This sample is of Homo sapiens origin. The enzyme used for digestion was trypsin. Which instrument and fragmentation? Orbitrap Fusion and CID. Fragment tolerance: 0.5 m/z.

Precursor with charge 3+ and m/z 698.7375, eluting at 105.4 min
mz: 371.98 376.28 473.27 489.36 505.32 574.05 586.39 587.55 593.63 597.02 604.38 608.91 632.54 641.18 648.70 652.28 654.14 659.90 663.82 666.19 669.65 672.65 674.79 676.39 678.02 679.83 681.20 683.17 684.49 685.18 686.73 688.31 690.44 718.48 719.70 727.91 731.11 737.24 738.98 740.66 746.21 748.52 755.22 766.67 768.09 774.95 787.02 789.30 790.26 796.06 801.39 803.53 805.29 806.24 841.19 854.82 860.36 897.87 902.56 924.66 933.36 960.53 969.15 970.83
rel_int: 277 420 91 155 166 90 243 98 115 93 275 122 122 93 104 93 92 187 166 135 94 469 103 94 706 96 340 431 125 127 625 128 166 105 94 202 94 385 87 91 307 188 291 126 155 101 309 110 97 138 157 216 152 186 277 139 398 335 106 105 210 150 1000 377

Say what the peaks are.
m/z 376.28: y1
m/z 489.36: y2
m/z 586.39: y3
m/z 597.02: y8++
m/z 674.79: y10++
m/z 841.19: y13++
m/z 897.87: y14++
m/z 902.56: b7
m/z 755.22: b12++
m/z 860.36: b14++
m/z 803.53: b6 or b13++
m/z 587.55: y3 M+1

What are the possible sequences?
[+229.1629]-ALAFNGVMFGDRPLK[+229.1629], 99%

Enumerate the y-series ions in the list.
y1, y2, y3, y8, y10, y13 and y14.

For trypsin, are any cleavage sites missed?
Missed cleavages: none.

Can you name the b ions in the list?
b7, b12 and b14.

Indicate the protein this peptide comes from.
Splicing regulatory glutamine/lysine-rich protein 1 (SREK1, Q8WXA9), residues 122 to 136.